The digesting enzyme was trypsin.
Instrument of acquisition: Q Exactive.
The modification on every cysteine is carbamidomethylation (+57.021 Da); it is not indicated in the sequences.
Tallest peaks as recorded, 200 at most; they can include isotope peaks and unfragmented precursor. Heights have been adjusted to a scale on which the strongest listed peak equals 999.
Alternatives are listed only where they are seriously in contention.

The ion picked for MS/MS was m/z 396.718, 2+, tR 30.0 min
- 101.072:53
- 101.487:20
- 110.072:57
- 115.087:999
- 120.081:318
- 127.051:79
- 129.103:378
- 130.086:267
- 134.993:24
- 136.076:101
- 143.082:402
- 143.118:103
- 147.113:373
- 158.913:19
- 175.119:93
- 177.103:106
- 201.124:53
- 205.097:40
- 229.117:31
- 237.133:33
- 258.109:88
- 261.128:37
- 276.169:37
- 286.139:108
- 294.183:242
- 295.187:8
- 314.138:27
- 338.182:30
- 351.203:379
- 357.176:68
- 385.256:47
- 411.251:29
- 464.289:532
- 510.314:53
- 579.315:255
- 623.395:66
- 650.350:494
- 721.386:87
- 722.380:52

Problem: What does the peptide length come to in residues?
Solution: 8 residues in total.

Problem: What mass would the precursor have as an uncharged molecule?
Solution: 791.421 Da; that is (m/z − 1.00728) times 2.

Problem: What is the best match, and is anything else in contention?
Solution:
1. AAADLGFK - very high, 99%

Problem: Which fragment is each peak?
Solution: 147.113 y1, 294.183 y2, 351.203 y3, 464.289 y4, 579.315 y5, 650.350 y6, 721.386 y7, 143.082 b2, 129.103 y1-H2O, 130.086 y1-NH3, 276.169 y2-H2O, 115.087 a2, 177.103 internal GF-CO, 201.124 internal DL-CO, 205.097 internal GF, 229.117 internal DL, 258.109 internal AAD, 286.139 internal DLG, 357.176 internal ADLG, 120.081 imm F, 295.187 y2 M+1

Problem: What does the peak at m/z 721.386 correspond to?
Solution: Ion y7 is the peak at m/z 721.386: the last 7 residues (AADLGFK), charge 1+.